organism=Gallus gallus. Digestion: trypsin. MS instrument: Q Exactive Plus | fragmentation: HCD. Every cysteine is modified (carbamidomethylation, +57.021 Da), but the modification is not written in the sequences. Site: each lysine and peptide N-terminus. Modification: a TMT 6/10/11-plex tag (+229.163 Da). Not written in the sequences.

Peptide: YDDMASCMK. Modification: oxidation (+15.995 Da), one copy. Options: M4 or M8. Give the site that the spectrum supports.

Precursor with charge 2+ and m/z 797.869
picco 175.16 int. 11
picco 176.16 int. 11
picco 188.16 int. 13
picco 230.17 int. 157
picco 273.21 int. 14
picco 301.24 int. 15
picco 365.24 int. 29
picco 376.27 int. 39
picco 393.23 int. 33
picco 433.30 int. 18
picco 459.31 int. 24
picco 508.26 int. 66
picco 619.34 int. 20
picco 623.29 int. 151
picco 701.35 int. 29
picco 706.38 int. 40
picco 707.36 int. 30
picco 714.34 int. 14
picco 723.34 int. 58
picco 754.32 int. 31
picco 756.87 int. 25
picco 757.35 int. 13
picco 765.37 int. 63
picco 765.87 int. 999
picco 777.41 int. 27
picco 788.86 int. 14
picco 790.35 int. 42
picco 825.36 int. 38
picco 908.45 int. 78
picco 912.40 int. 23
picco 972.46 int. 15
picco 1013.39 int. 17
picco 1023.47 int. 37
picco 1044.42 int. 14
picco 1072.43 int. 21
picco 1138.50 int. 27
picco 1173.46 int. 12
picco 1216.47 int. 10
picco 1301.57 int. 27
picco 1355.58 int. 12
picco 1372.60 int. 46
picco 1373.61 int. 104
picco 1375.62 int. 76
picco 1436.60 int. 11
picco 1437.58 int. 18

The site is M8: YDDMASCM(ox)K. What is seen for b4 at 754.32, b5 at 825.36 and b6 at 912.40 fits M8 and does not fit M4.

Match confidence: confident
Fragment ions:
y1	376.27
y6	972.46
b1	393.23
b2	508.26
b3	623.29
b4	754.32
b5	825.36
b6	912.40
b7	1072.43
y2-CH4SO	459.31
y3-CH4SO	619.34
y4-CH4SO	706.38
y5-CH4SO	777.41
y6-CH4SO	908.45
y7-CH4SO	1023.47
y8-CH4SO	1138.50
a1	365.24
a7	1044.42
prec-CH4SO++	765.87
prec-H2O++	788.86
tag ion	230.17